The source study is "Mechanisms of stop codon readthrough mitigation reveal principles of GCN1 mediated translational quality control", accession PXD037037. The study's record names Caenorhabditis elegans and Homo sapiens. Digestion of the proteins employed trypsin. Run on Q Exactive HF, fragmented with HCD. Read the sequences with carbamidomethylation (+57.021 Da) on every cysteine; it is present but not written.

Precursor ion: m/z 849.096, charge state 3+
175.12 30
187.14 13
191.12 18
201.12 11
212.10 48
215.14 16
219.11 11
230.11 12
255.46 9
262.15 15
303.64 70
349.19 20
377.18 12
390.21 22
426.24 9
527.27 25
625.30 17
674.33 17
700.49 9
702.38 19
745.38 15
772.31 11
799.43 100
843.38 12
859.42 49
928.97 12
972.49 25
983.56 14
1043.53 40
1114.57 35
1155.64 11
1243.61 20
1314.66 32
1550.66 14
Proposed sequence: GTAFVTLLNGEQAEAAINAFHQSR
Probability correct: 99%
Modifications: none
Chemical formula: C111H173N33O36
Monoisotopic mass: 2544.2721 Da
Matched intensity: 58%
Cleavages seen: 14 of 23
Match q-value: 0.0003
From protein: Ribonucleoprotein PTB-binding 1 (RAVER1, Q8IY67)
Species: Homo sapiens
Measured neutral mass: 2544.266 Da
Order taken from the database: G1-A3, V5-Q12
Annotated peaks: 175.12 y1, 187.14 int(TL-CO), 201.12 int(VT), 212.10 b3-H2O, 215.14 int(TL), 230.11 b3, 262.15 y2, 349.19 a4, 377.18 b4, 390.21 y3, 527.27 y4, 674.33 y5, 745.38 y6, 859.42 y7, 972.49 y8, 1043.53 y9, 1114.57 y10, 1243.61 y11, 1314.66 y12